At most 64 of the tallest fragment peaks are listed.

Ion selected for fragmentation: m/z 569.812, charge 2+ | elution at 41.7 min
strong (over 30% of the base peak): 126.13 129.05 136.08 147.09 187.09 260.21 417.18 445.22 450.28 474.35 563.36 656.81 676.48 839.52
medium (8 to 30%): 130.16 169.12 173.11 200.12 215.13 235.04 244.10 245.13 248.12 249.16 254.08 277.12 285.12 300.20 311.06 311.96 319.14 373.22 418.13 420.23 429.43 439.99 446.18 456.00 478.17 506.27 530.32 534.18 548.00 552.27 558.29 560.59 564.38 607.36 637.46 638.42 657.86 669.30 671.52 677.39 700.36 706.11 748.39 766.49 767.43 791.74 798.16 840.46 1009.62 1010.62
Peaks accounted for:
y1-H2O+	129.05
imm(Y)	136.08
y1+	147.09
b2-H2O+	169.12
b2+	187.09
y2+	248.12
b3+	300.20
y3+	319.14
y7++	420.23
b4-H2O+	445.22
b4-H2O+ M+1	446.18
y4+	450.28
b5-H2O+	558.29
y5+	563.36
y5+ M+1	564.38
y6+	676.48
y6+ M+1	677.39
y7+	839.52
y7+ M+1	840.46
y9+	1009.62
Sequence: EGLYLIMATK
Match confidence: high
Theoretical neutral mass: 1137.6104 Da | Backbone bonds with an ion: 9 of 9 | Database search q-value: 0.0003 | Protein: DNA gyrase subunit A (gyrA, B8I2A6) | Residues: 615-624

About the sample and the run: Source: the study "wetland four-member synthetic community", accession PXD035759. Sample details: organism: Ruminiclostridium cellulolyticum + Desulfovibrio vulgaris + Methanospirillum hungatei + Methanosaeta concilii; strain: H10 + Hildenborough + JF-1 + GP6; material: cells (quad-culture cell pellet); medium: modified VM medium with 10 g/L cellulose. The proteins were cleaved with trypsin. Peptides were fragmented with HCD and the spectra were recorded on LTQ Orbitrap Elite. Fragments were measured at unit resolution, so match them within 0.5 m/z.